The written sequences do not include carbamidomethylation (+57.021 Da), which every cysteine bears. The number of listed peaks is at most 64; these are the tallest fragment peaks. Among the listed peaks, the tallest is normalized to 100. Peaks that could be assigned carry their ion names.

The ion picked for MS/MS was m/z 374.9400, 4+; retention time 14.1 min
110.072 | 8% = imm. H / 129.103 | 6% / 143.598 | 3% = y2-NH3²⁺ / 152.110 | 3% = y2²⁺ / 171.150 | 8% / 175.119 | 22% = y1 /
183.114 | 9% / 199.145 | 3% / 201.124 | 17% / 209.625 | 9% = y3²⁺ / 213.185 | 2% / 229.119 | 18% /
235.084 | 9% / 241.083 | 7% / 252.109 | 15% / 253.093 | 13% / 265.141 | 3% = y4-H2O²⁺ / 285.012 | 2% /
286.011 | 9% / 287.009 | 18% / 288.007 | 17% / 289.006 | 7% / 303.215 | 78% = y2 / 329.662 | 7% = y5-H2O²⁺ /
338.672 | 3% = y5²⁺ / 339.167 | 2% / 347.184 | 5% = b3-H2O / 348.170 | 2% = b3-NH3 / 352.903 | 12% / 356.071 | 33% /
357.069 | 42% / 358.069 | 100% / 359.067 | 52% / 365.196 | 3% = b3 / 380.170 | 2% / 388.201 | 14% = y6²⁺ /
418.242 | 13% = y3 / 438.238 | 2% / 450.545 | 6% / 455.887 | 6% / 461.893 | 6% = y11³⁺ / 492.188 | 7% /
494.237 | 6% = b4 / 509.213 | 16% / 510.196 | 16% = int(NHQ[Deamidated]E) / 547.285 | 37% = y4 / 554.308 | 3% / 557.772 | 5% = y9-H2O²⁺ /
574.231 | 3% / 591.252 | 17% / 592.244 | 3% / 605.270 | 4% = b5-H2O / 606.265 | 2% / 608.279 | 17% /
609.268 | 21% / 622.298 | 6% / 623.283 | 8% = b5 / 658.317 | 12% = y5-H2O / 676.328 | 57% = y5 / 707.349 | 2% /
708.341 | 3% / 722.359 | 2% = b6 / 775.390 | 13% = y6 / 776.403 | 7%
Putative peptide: LNHQ[Deamidated]EVVEEDKR 75%; or LN[Deamidated]HQEVVEEDKR 25%
The site of the modification is ambiguous.
Neutral mass: 1495.731 Da

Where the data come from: The biological material was derived from Homo sapiens. The enzyme used for digestion was trypsin. The method of fragmentation was HCD.